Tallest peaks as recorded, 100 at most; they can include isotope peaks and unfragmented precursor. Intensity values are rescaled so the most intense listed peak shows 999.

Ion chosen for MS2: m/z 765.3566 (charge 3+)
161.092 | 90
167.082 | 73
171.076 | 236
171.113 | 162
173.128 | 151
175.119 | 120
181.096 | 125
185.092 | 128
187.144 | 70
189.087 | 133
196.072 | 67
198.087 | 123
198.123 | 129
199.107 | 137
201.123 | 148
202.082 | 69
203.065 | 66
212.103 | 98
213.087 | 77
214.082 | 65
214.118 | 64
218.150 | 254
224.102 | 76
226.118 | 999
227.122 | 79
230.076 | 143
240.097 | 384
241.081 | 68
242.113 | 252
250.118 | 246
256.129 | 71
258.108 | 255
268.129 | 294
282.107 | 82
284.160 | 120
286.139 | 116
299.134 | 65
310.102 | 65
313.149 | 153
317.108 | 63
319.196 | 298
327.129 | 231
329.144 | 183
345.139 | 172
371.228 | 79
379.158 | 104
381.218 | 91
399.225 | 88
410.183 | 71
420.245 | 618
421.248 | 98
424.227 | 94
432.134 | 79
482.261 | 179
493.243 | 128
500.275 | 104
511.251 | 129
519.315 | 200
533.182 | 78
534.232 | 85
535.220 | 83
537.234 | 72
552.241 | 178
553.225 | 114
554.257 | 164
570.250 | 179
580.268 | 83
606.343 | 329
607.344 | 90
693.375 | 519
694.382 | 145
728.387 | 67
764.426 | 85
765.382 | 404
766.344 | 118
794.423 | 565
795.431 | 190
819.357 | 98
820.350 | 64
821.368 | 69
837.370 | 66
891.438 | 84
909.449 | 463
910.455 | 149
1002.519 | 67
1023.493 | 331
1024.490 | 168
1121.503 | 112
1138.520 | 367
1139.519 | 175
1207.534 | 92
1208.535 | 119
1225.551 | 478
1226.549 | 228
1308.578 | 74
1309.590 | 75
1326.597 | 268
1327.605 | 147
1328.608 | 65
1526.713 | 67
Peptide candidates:
1. [+42.0106]-TNSPQPTSLTSDNDTSSVTTAK (confidence 0.90)
PTMs: acetylation on the N-terminus
Monoisotopic mass: 2293.0557 Da
Precursor error: -3.4 ppm
Cleavages seen: 16 of 21
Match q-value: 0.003
Protein: Histone-lysine N-methyltransferase, H3 lysine-79 specific (DOT1, Q04089)
Protein positions: 217-238
Order not shown by the fragments: T1-N2, P4-Q5, P6-T7, S8-L9, A21-K22
Annotation: int(TS-CO) at 161.092, int(SP-H2O) at 167.082, int(TS-H2O) at 171.076, int(PT-CO) at 171.113, int(PT-H2O) at 181.096, int(SP) at 185.092, int(TS) at 189.087, int(PQ-CO) at 198.123, int(PT) at 199.107, y2-NH3 at 201.123, int(NS) at 202.082, int(SD) at 203.065, y2 at 218.150, int(PQ) at 226.118, int(PQ) isotope at 227.122, int(DN) at 230.076, b2-H2O at 240.097, b2-NH3 at 241.081, b2 at 258.108, int(PTS-H2O) at 268.129, int(PTS) at 286.139, int(NSP) at 299.134, int(SPQ) at 313.149, int(SDN) at 317.108, y3 at 319.196, b3-H2O at 327.129, b3 at 345.139, int(PTSL) at 399.225, y4 at 420.245, y4 isotope at 421.248, int(SDND) at 432.134, int(PQPTS) at 511.251, y5 at 519.315, b5-H2O at 552.241, b5-NH3 at 553.225, b5 at 570.250, y6 at 606.343, y6 isotope at 607.344, y7 at 693.375, y7 isotope at 694.382, y8 at 794.423, y8 isotope at 795.431, b8-H2O at 837.370, y9-H2O at 891.438, y9 at 909.449, y9 isotope at 910.455, y10 at 1023.493, y10 isotope at 1024.490, y11-NH3 at 1121.503, y11 at 1138.520, y11 isotope at 1139.519, y12-H2O at 1207.534, y12-NH3 at 1208.535, y12 at 1225.551, y12 isotope at 1226.549, y13-H2O at 1308.578, y13-H2O isotope at 1309.590, y13 at 1326.597, y13 isotope at 1327.605, y13 2nd isotope at 1328.608, y15 at 1526.713

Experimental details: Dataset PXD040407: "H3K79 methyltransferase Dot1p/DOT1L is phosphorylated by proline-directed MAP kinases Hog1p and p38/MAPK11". The sample is from Saccharomyces cerevisiae. Sample conditions: material: purified Dot1p protein (gel band). Protein cleavage by trypsin. Mass spectrometer used: Q Exactive HF.